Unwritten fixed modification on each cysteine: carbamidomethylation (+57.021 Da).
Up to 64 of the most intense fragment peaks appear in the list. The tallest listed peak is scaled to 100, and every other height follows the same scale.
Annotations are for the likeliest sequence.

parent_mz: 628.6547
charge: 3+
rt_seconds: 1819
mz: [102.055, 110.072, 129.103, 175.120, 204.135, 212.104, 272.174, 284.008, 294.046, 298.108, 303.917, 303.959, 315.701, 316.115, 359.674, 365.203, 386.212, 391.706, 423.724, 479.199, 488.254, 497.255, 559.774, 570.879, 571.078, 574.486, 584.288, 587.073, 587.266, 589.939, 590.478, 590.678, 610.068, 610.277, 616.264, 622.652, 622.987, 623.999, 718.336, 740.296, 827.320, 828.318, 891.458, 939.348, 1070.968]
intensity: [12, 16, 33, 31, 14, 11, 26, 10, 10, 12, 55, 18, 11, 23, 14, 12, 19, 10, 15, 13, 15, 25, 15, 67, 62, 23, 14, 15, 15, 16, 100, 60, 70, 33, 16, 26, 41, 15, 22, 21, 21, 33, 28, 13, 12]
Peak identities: 622.987 (precursor-NH3+++) | 175.120 (y1+) | 891.458 (y8+) | 622.652 (precursor-H2O+++) | 497.255 (b8++) | 718.336 (b6+) | 110.072 (imm H) | 488.254 (b8-H2O++) | 423.724 (b7++) | 584.288 (b10++) | 359.674 (b6++) | 365.203 (b3+)
Best hit: RAHHTDKFSSQDSIVR
Conf.: 90%
Monoisotopic mass: 1882.9398 Da | Error: +1.3 ppm | Intensity explained: 23% | Backbone bonds with an ion: 6 of 15 | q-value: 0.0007 | Organism: Mus musculus

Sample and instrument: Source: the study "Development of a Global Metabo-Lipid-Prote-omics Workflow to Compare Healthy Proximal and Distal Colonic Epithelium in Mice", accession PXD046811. Taxonomy: Mus musculus. Conditions of this sample: genotype: wild type; health: healthy. Proteins were cut into peptides with trypsin. Fragmentation: HCD; instrument: Q Exactive HF-X.